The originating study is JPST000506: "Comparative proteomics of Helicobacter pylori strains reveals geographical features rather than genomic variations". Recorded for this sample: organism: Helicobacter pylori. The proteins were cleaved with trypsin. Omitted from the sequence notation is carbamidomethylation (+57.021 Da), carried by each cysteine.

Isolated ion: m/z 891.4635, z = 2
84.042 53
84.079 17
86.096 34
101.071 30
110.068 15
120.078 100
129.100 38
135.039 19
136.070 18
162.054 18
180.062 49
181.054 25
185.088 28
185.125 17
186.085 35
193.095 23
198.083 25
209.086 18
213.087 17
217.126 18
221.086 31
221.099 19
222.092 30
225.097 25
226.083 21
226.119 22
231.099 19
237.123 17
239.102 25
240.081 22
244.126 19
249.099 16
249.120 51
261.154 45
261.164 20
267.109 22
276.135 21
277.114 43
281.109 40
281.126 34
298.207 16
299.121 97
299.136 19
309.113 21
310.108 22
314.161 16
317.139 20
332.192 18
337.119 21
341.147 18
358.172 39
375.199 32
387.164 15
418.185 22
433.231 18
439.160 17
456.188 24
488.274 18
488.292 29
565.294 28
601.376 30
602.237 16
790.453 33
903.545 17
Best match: FEQNTETFLALLNNK (fairly high)
PTMs: none
Monoisotopic mass: 1780.8996 Da
Cleavages seen: 5 of 14
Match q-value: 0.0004
Fragment ions: a1 = 120.078; Imm-E-H2O = 84.042; a2 = 249.120; y2 = 261.154; b2 = 277.114; y3-NH3 = 358.172; y1-H2O = 129.100; Imm-L/I = 86.096; y3 = 375.199; Imm-Q = 101.071; y5 = 601.376; y2-NH3 = 244.126; y4 = 488.274; FLA internal = 332.192; Imm-K-NH3 = 84.079; b5-H2O = 602.237; LAL internal = 298.207; b3-H2O = 387.164